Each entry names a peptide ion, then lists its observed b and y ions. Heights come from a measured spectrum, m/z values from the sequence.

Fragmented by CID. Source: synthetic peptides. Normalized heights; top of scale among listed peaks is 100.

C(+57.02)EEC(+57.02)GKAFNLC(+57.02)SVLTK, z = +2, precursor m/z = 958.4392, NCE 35
  [361.245, 17] = y3+
  [419.123, 11] = b3+
  [460.313, 13] = y4+
  [541.289, 5] = y9++
  [547.345, 27] = y5+
  [579.154, 18] = b4+
  [605.255, 7] = b10++
  [636.175, 18] = b5+
  [669.366, 11] = y12++
  [685.270, 21] = b11++
  [707.376, 48] = y6+
  [749.381, 41] = y13++
  [764.270, 59] = b6+
  [778.321, 37] = b13++
  [813.903, 37] = y14++
  [820.460, 42] = y7+
  [834.863, 69] = b14++
  [835.307, 69] = b7+
  [878.424, 23] = y15++
  [885.386, 53] = b15++
  [934.503, 69] = y8+
  [982.376, 16] = b8+
  [1081.571, 76] = y9+
  [1096.419, 20] = b9+
  [1152.608, 100] = y10+
  [1209.503, 20] = b10+
  [1280.703, 11] = y11+
  [1337.725, 27] = y12+
  [1369.533, 9] = b11+
  [1456.565, 3] = b12+
  [1497.755, 16] = y13+
  [1555.634, 19] = b13+
  [1626.798, 9] = y14+
  [1668.718, 22] = b14+
  [1769.766, 9] = b15+

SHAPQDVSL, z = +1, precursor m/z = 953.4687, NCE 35
  [296.135, 3] = b3+
  [393.188, 2] = b4+
  [433.229, 1] = y4+
  [521.247, 4] = b5+
  [561.288, 1] = y5+
  [636.274, 17] = b6+
  [658.341, 95] = y6+
  [729.378, 48] = y7+
  [735.342, 100] = b7+
  [822.374, 29] = b8+
  [866.437, 2] = y8+

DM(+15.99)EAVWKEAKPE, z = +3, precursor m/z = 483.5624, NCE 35
  [148.060, 1] = y1+
  [187.108, 1] = y3++
  [222.626, 1] = y4++
  [245.113, 6] = y2+
  [263.070, 7] = b2+
  [287.148, 1] = y5++
  [351.195, 11] = y6++
  [373.208, 2] = y3+
  [392.112, 2] = b3+
  [444.235, 29] = y7++
  [444.245, 29] = y4+
  [493.769, 8] = y8++
  [503.221, 1] = b8++
  [529.287, 29] = y9++
  [538.740, 1] = b9++
  [562.218, 4] = b5+
  [573.288, 14] = y5+
  [593.809, 100] = y10++
  [651.313, 1] = b11++
  [667.326, 2] = y11++
  [701.383, 2] = y6+
  [748.297, 3] = b6+
  [876.392, 1] = b7+
  [887.462, 1] = y7+
  [986.531, 1] = y8+
  [1005.435, 1] = b8+
  [1057.568, 1] = y9+
  [1076.472, 1] = b9+
  [1186.610, 1] = y10+

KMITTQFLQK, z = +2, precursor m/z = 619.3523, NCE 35
  [260.143, 7] = b2+
  [275.171, 6] = y2+
  [288.165, 1] = b5++
  [352.194, 1] = b6++
  [373.227, 15] = b3+
  [382.719, 1] = y6++
  [388.255, 7] = y3+
  [425.728, 1] = b7++
  [433.243, 1] = y7++
  [474.274, 10] = b4+
  [482.270, 1] = b8++
  [489.785, 1] = y8++
  [535.324, 14] = y4+
  [546.299, 4] = b9++
  [555.305, 6] = y9++
  [575.322, 7] = b5+
  [663.382, 12] = y5+
  [703.381, 8] = b6+
  [764.430, 29] = y6+
  [850.449, 15] = b7+
  [865.478, 79] = y7+
  [963.533, 27] = b8+
  [978.562, 97] = y8+
  [1091.592, 27] = b9+
  [1109.602, 100] = y9+

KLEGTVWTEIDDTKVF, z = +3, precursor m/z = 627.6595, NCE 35
  [186.118, 1] = b3++
  [197.128, 1] = y3++
  [242.186, 1] = b2+
  [265.153, 2] = b5++
  [265.155, 2] = y2+
  [305.166, 1] = y5++
  [371.229, 1] = b3+
  [393.250, 1] = y3+
  [419.221, 2] = y7++
  [428.250, 1] = b4+
  [458.250, 1] = b8++
  [483.743, 1] = y8++
  [494.297, 1] = y4+
  [522.772, 3] = b9++
  [529.298, 1] = b5+
  [534.266, 1] = y9++
  [579.314, 7] = b10++
  [609.324, 8] = y5+
  [628.366, 1] = b6+
  [636.827, 1] = b11++
  [694.341, 2] = b12++
  [724.351, 8] = y6+
  [727.364, 1] = y12++
  [744.864, 2] = b13++
  [755.875, 1] = y13++
  [808.912, 35] = b14++
  [814.446, 2] = b7+
  [837.435, 3] = y7+
  [858.446, 100] = b15++
  [876.938, 1] = y15++
  [915.493, 1] = b8+
  [966.478, 1] = y8+
  [1044.536, 3] = b9+
  [1067.526, 1] = y9+
  [1157.620, 1] = b10+
  [1272.647, 1] = b11+
  [1387.674, 1] = b12+
  [1488.722, 1] = b13+

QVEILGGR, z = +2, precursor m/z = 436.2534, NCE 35
  [175.119, 1] = y1+
  [201.627, 1] = y4++
  [228.134, 8] = b2+
  [232.140, 6] = y2+
  [258.169, 1] = y5++
  [289.162, 100] = y3+
  [322.690, 3] = y6++
  [357.177, 5] = b3+
  [372.224, 1] = y7++
  [402.246, 82] = y4+
  [470.261, 3] = b4+
  [515.330, 15] = y5+
  [583.345, 4] = b5+
  [640.366, 1] = b6+
  [644.373, 26] = y6+
  [697.388, 1] = b7+
  [743.441, 1] = y7+

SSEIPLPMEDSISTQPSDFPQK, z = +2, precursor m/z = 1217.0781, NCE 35
  [372.224, 4] = y3+
  [417.198, 2] = b4+
  [514.251, 2] = b5+
  [519.293, 11] = y4+
  [624.317, 1] = y11++
  [627.335, 8] = b6+
  [634.320, 2] = y5+
  [721.352, 1] = y6+
  [724.388, 1] = b7+
  [725.346, 1] = y13++
  [818.404, 49] = y7+
  [855.388, 2] = y15++
  [855.428, 2] = b8+
  [903.914, 30] = y16++
  [946.463, 6] = y8+
  [960.456, 1] = y17++
  [984.471, 3] = b9+
  [1008.983, 100] = y18++
  [1047.510, 7] = y9+
  [1065.525, 15] = y19++
  [1099.498, 3] = b10+
  [1130.046, 1] = y20++
  [1134.543, 26] = y10+
  [1173.562, 5] = y21++
  [1186.530, 5] = b11+
  [1247.627, 3] = y11+
  [1299.614, 10] = b12+
  [1334.659, 7] = y12+
  [1386.646, 2] = b13+
  [1449.686, 6] = y13+
  [1487.693, 5] = b14+
  [1578.728, 5] = y14+
  [1615.752, 17] = b15+
  [1709.769, 1] = y15+
  [1712.805, 1] = b16+
  [1799.837, 1] = b17+
  [1806.821, 33] = y16+
  [1914.864, 5] = b18+
  [1919.906, 2] = y17+

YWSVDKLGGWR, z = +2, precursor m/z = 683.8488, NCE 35
  [294.666, 1] = y5++
  [350.150, 28] = b2+
  [358.714, 2] = y6++
  [361.198, 2] = y2+
  [390.190, 1] = b6++
  [416.227, 4] = y7++
  [418.220, 6] = y3+
  [437.182, 9] = b3+
  [465.761, 3] = y8++
  [475.241, 46] = y4+
  [475.243, 46] = b8++
  [503.753, 1] = b9++
  [509.277, 53] = y9++
  [536.250, 2] = b4+
  [588.325, 36] = y5+
  [596.793, 1] = b10++
  [602.317, 37] = y10++
  [651.277, 18] = b5+
  [716.420, 47] = y6+
  [779.372, 3] = b6+
  [831.447, 50] = y7+
  [892.456, 16] = b7+
  [930.516, 22] = y8+
  [949.478, 3] = b8+
  [1006.499, 1] = b9+
  [1017.548, 100] = y9+
  [1192.579, 4] = b10+
  [1203.627, 1] = y10+